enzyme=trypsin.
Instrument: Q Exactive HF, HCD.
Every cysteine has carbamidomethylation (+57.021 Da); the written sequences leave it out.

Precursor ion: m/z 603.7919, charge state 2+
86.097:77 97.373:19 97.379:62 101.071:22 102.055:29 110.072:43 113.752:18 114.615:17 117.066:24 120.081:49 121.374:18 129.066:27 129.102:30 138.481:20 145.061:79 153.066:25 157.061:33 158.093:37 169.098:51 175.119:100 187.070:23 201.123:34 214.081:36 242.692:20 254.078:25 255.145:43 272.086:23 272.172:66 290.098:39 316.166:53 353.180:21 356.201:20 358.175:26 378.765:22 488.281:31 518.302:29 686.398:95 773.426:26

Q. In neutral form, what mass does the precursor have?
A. 1205.569 Da [(m/z − 1.00728) × 2].

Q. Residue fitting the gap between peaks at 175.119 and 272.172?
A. A difference of 97.053 is observed; it matches proline (P), residue mass 97.053.

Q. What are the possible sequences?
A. SGSSDSPAFVPR (very strong, 99%)

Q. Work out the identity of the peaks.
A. 117.07 a2; 120.08 immonium F; 145.06 b2; 158.09 y1-17; 169.10 internal-PA; 175.12 y1; 214.08 b3-18; 255.15 y2-17; 272.09 internal-SSD-18; 272.17 y2; 290.10 internal-SSD; 316.17 internal-PAF; 686.40 y6; 773.43 y7

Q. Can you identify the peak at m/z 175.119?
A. m/z 175.119: y1, the last residue (R), charge 1+.

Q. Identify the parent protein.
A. Uncharacterized protein (CHLRE_09g392867v5, A0A2K3DCH9), residues 706 to 717 (shared; other genes: 1).

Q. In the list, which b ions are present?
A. b2.

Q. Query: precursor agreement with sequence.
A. The mass error is +1.3 ppm, as the calculated m/z is 603.7911.